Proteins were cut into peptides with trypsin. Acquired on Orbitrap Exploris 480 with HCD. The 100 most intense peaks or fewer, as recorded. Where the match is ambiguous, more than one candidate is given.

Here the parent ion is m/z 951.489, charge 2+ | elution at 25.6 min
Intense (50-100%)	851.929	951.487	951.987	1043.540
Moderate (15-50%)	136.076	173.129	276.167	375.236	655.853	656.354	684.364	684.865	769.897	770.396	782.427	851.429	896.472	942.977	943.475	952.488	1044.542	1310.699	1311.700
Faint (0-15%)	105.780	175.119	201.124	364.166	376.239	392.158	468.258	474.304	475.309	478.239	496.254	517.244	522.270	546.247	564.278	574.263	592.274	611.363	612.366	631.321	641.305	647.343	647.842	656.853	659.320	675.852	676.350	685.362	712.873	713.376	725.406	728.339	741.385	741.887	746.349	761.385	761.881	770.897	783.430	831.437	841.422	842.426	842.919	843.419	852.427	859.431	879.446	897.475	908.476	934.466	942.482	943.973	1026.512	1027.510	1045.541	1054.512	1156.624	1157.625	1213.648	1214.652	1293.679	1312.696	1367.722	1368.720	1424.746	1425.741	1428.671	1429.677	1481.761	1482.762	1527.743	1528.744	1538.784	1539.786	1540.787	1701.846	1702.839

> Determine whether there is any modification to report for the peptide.
None.

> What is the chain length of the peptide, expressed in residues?
Number of residues: 19.

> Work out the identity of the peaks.
y1 175.12; y2 276.17; y3 375.24; y4 474.30; y5 611.36; y6 725.41; y7 782.43; y8 896.47; y9 1043.54; y9++ 522.27; y10 1156.62; y11 1213.65; y12 1310.70; y12++ 655.85; y13 1367.72; y13++ 684.36; y14 1424.75; y14++ 712.87; y15 1481.76; y15++ 741.39; y16 1538.78; y16++ 769.90; y17 1701.85; y17++ 851.43; b2 201.12; b7 592.27; b9 746.35; b10 859.43; b15 1428.67; b16 1527.74; y8-NH3 879.45; y9-NH3 1026.51; y12-NH3 1293.68; y12-NH3++ 647.34; y13-NH3++ 675.85; y16-NH3++ 761.39; y17-H2O++ 842.43; y17-NH3++ 842.92; b6-H2O 517.24; b7-H2O 574.26; b9-H2O 728.34; b10-H2O 841.42; a2 173.13; a7 564.28; a10 831.44; precursor-H2O++ 942.48; precursor-NH3++ 942.98; precursor++ 951.49; imm. Y 136.08; y3 isotope 376.24; y4 isotope 475.31; y5 isotope 612.37; y12-NH3++ isotope 647.84; y12++ isotope 656.35; y12++ 2nd isotope 656.85; y13-NH3++ isotope 676.35; y13++ isotope 684.87; y13++ 2nd isotope 685.36; y14++ isotope 713.38; y15++ isotope 741.89; y16-NH3++ isotope 761.88; y16++ isotope 770.40; y16++ 2nd isotope 770.90; y7 isotope 783.43; y17-NH3++ isotope 843.42; y17++ isotope 851.93; y17++ 2nd isotope 852.43; y8 isotope 897.48; precursor-NH3++ isotope 943.48; precursor-NH3++ 2nd isotope 943.97; precursor++ isotope 951.99; precursor++ 2nd isotope 952.49; y9-NH3 isotope 1027.51; y9 isotope 1044.54; y9 2nd isotope 1045.54; y10 isotope 1157.63; y11 isotope 1214.65; y12 isotope 1311.70; y12 2nd isotope 1312.70; y13 isotope 1368.72; y14 isotope 1425.74; b15 isotope 1429.68; y15 isotope 1482.76; b16 isotope 1528.74; y16 isotope 1539.79; y16 2nd isotope 1540.79; y17 isotope 1702.84

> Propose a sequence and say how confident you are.
* SIYGGGGPGIFNGNHVVTR | 0.99

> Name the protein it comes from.
Methyl-coenzyme M reductase subunit beta (mcrB, Q6LWZ9, Methanococcus maripaludis), residues 365 to 383.

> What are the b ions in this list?
b2, b7, b9, b10, b15 and b16.